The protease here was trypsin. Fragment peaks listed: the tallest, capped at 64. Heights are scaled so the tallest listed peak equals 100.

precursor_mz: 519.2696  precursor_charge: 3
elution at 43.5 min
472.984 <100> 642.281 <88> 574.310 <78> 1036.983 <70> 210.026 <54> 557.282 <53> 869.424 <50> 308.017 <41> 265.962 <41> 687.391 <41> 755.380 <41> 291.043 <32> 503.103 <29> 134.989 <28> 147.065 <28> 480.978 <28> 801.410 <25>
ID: HIFDELNIQNNAK (prob. 90%)
PTMs: none
Calculated monoisotopic mass: 1554.7791 Da
Precursor error: +5.1 ppm
Backbone bonds with an ion: 4 of 12
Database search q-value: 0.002
Observed mass: 1554.787 Da
Residues the ladder does not order: H1-E5, Q9-K13
Labelled peaks: 557.28 = y5-NH3, 574.31 = y5, 642.28 = b5, 687.39 = y6, 755.38 = b6, 801.41 = y7, 869.42 = b7